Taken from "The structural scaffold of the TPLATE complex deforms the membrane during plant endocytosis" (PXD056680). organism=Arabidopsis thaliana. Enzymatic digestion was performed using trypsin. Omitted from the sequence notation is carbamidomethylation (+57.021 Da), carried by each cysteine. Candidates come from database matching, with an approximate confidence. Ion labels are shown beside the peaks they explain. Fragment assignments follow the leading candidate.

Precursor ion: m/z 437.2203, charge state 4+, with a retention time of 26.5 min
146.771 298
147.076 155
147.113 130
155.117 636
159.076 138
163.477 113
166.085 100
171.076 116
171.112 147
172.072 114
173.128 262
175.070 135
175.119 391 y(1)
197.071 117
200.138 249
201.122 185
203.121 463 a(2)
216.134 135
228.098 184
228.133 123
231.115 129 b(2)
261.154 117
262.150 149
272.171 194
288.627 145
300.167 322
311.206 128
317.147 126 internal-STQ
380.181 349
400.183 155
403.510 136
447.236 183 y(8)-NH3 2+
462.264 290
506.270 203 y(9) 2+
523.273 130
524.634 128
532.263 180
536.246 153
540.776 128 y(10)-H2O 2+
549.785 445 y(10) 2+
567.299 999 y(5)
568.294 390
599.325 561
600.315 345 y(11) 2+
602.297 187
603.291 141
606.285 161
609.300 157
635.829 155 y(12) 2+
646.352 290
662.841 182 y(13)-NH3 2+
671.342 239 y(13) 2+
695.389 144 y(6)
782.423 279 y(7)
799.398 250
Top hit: VMSSAATSTQSKPSAHR
Certainty: near certain
Other candidates: n/a
Molecular formula: C70H120N24O26S | Matched intensity: 35% | Observed mass: 1744.852 Da | Residues whose order the peaks leave open: V1-M2, T9-Q10, P13-H16